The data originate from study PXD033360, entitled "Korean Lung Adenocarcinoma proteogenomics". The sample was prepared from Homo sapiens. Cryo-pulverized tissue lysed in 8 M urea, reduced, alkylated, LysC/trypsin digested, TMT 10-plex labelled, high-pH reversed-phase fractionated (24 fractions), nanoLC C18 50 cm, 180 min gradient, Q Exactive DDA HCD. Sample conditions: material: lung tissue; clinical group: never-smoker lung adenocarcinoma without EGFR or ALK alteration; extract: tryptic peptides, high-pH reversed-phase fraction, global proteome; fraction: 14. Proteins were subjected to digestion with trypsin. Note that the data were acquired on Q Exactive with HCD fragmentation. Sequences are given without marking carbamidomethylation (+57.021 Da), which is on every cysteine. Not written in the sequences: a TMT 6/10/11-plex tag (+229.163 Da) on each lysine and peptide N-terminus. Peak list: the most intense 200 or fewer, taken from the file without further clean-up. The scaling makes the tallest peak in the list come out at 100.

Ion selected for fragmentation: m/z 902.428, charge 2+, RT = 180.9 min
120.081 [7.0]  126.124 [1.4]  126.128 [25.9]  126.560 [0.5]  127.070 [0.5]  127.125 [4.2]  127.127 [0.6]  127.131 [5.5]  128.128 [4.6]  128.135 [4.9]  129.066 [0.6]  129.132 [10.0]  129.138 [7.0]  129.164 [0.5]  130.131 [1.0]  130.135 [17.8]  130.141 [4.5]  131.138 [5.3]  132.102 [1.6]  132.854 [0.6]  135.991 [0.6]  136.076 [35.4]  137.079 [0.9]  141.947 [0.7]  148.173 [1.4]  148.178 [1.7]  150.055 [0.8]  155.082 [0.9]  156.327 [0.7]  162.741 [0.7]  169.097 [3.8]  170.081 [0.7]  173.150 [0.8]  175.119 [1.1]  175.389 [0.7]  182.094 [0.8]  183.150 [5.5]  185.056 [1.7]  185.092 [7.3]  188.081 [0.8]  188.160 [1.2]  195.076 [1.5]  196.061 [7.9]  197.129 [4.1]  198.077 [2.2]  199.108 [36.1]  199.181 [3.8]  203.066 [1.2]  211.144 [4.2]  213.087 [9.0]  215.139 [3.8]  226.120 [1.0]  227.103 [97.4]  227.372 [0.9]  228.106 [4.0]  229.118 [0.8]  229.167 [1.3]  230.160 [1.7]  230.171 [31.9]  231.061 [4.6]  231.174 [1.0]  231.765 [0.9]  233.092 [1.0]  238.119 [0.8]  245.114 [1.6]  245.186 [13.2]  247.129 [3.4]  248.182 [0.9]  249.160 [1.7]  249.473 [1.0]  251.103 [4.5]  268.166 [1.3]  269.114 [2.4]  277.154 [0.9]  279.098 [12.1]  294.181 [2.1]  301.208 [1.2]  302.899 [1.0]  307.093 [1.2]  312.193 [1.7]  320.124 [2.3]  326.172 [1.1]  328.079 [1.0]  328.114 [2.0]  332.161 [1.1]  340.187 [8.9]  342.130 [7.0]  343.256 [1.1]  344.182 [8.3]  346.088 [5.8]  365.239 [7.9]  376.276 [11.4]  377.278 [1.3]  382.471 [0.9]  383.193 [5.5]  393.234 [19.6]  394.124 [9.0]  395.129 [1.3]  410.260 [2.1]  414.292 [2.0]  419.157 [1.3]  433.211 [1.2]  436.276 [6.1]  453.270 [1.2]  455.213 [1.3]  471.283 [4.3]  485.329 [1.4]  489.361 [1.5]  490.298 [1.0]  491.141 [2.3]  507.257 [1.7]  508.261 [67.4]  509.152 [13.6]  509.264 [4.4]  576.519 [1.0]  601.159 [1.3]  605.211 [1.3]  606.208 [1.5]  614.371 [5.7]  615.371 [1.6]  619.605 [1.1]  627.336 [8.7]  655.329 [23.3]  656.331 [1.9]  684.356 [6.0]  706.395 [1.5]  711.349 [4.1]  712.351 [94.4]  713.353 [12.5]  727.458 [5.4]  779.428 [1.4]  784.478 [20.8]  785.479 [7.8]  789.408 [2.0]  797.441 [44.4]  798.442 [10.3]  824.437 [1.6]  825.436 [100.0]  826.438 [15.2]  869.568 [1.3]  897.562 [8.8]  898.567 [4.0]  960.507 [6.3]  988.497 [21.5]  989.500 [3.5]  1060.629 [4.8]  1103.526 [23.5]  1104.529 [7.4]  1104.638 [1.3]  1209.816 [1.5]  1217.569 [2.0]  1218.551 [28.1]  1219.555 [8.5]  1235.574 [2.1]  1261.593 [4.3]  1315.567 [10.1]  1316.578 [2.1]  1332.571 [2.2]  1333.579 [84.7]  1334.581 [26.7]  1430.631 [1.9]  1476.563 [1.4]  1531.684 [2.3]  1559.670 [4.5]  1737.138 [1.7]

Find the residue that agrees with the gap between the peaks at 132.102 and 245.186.
The residue mass of leucine or isoleucine (L/I) is 113.084, which matches the gap of 113.084.

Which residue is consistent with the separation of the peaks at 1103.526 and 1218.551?
The spacing of 115.025 matches aspartate (D), whose residue mass is 115.027.

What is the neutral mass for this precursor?
By the relation M = (m/z − 1.00728) × 2, M is 1802.841 Da.

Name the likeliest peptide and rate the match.
1. YDFGIYDDDPEII (confidence 0.99)

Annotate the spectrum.
* 120.081 = Imm-F
* 126.124 = reporter ion
* 126.128 = reporter ion
* 127.125 = reporter ion
* 127.127 = reporter ion
* 127.131 = reporter ion
* 128.128 = reporter ion
* 128.135 = reporter ion
* 129.132 = reporter ion
* 129.138 = reporter ion
* 130.131 = reporter ion
* 130.135 = reporter ion
* 130.141 = reporter ion
* 131.138 = reporter ion
* 132.102 = y1
* 136.076 = Imm-Y
* 137.079 = Imm-Y M+1
* 185.092 = internal-DP-CO
* 199.108 = internal-PE-CO
* 203.066 = internal-DD-CO
* 213.087 = internal-DP
* 227.103 = internal-PE
* 228.106 = internal-PE M+1
* 230.171 = cleaved tag
* 231.061 = internal-DD
* 231.174 = cleaved tag M+1
* 245.186 = y2
* 249.160 = internal-IY-CO
* 251.103 = internal-YD-CO
* 277.154 = internal-IY
* 279.098 = internal-YD
* 320.124 = internal-DFG
* 328.114 = internal-DDP
* 340.187 = internal-PEI
* 342.130 = internal-DPE
* 346.088 = internal-DDD
* 365.239 = a1
* 393.234 = b1
* 394.124 = internal-YDD
* 395.129 = internal-YDD M+1
* 433.211 = internal-DFGI
* 453.270 = y4-H2O
* 455.213 = internal-DPEI
* 471.283 = y4
* 508.261 = b2
* 509.152 = internal-YDDD
* 509.264 = b2 M+1
* 627.336 = a3
* 655.329 = b3
* 656.331 = b3 M+1
* 684.356 = a4
* 712.351 = b4
* 713.353 = b4 M+1
* 797.441 = a5
* 798.442 = a5 M+1
* 825.436 = b5
* 826.438 = b5 M+1
* 960.507 = a6
* 988.497 = b6
* 989.500 = b6 M+1
* 1103.526 = b7
* 1104.529 = b7 M+1
* 1218.551 = b8
* 1219.555 = b8 M+1
* 1315.567 = b9-H2O
* 1316.578 = b9-H2O M+1
* 1333.579 = b9
* 1334.581 = b9 M+1
* 1430.631 = b10
* 1531.684 = a11
* 1559.670 = b11